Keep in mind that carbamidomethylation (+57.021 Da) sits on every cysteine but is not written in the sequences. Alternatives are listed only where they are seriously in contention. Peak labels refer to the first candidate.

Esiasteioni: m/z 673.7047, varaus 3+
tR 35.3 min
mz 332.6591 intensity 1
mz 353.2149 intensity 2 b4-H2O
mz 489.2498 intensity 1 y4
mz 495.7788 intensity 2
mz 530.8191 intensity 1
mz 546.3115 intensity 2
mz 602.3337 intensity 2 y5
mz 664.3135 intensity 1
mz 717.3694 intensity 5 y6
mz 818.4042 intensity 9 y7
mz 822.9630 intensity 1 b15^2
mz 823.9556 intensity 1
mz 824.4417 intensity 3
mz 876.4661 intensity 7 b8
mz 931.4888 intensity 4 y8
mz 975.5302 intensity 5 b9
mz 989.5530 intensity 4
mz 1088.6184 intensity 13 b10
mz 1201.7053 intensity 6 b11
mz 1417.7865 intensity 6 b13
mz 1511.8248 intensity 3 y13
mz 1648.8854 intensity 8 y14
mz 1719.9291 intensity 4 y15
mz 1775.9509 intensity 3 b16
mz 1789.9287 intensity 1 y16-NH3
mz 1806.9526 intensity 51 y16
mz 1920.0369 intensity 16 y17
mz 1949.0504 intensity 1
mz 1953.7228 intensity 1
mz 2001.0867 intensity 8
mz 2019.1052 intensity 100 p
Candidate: VLSAHRPDVIITDINMPK
Conf.: 0.99
Error: -3.0 ppm
Species: Caulobacter vibrioides
Neutral mass: 2018.092 Da
Peptide ends: one end was not made by the enzyme

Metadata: The sample under study is from Caulobacter vibrioides NA1000. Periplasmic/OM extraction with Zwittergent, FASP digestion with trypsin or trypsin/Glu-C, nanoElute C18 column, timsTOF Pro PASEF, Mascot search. Sample details: strain: NA1000; medium: PYE. Digestion was done with trypsin. Instrument = timsTOF Pro.